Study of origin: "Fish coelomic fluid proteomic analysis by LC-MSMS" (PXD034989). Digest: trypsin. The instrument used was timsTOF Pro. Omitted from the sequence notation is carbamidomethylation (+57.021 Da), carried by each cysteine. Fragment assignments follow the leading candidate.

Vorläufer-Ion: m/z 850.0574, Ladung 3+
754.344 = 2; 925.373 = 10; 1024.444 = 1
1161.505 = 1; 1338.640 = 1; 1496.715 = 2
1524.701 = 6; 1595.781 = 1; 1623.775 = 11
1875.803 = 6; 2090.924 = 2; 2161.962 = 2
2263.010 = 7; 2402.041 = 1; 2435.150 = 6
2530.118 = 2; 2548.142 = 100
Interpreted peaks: 925.373 [y7]; 1024.444 [y8 +V]; 1161.505 [y9 +H]; 1875.803 [y16]; 2090.924 [y18 +SK]; 2161.962 [y19 +A]; 2263.010 [y20 +T]; 1524.701 [b15]; 1623.775 [b16 +V]; 2402.041 [b22]; 754.344 [b15-NH3 2+]; 1496.715 [a15]; 1595.781 [a16]; 2548.142 [parent]
Rank 1: DGITASKPEGTGWSHVPMCMQMK
Est. probability: 0.90
Competing matches: none found
Modifications: only the fixed ones
Precursor mass error: +4.9 ppm
Share of listed intensity explained: 95%
Bond coverage: 8 of 22
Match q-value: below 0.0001
Precursor neutral mass: 2547.150 Da
Order taken from the database: D1-I3, S6-K7, P8-S14, P17-M22